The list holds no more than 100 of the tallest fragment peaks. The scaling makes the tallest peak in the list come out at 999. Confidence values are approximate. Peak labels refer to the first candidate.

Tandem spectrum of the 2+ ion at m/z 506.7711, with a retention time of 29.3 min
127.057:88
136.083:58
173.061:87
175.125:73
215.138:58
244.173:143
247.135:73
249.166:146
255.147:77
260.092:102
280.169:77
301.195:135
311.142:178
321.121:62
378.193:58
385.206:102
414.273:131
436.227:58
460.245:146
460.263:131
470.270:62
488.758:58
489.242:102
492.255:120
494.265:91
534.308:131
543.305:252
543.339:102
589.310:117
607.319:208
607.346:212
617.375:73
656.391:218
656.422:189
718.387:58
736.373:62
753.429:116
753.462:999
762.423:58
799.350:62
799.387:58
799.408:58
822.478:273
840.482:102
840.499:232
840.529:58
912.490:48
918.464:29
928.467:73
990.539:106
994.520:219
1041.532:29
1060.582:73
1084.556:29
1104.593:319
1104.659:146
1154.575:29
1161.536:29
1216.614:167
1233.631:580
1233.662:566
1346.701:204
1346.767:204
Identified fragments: 244.173 (y2 +PK); 301.195 (y3 +G); 414.273 (y4 +L); 543.305 (y5 +E); 656.391 (y6 +L); 753.462 (y7 +P); 840.482 (y8 +S); 173.061 (b2 +GD); 260.092 (b3 +S); 822.478 (y8-H2O); 607.346 (int PLELGP)
Possible identities:
#1 GDSPLELGPK (0.99)
PTMs: none
Elemental formula: C44H73N11O16
Calculated monoisotopic mass: 1011.5237 Da
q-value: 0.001
Precursor neutral mass: 1011.528 Da

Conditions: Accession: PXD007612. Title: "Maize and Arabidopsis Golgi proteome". The study covers Arabidopsis thaliana and Zea mays. The proteins had been digested by trypsin. The mass spectrometer used for acquisition was TripleTOF 5600.